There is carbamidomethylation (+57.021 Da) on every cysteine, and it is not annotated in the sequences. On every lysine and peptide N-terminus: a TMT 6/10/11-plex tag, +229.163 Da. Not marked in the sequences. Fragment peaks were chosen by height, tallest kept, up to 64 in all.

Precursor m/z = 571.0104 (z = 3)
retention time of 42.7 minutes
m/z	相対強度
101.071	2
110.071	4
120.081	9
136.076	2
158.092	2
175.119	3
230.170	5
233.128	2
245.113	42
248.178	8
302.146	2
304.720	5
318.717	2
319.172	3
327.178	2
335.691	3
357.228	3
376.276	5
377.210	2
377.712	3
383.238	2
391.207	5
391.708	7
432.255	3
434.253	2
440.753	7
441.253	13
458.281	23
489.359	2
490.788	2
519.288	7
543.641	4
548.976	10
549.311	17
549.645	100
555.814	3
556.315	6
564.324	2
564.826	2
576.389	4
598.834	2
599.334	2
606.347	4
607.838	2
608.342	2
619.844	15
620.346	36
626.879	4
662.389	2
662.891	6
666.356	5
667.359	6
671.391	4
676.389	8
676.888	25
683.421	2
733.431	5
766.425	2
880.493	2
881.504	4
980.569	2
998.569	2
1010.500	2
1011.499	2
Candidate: VLNDIVDHSLK
Chance of being right: 90%
Molecular formula: C71[13C]8H133N17[15N]2O22
Mass error: +0.7 ppm
Matched intensity: 6%
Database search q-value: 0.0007
Organism: Oceanidesulfovibrio marinus
Measured neutral mass: 1710.009 Da
Order not fixed by the main ion series: V1-D4, I5-D7
Assigned peaks: intact tag 230.170; y1 376.276; y3 576.389; H immonium 110.071; b4 671.391; y4^2 357.228; y2 489.359; b7 998.569

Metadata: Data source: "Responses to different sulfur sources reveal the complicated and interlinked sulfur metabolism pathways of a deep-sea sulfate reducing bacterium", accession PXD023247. The biological material was derived from Oceanidesulfovibrio marinus. Conditions of this sample: run type: fraction series; strain: CS1; material: cells. The proteins had been digested by trypsin. Recorded with HCD fragmentation (instrument: Q Exactive Plus).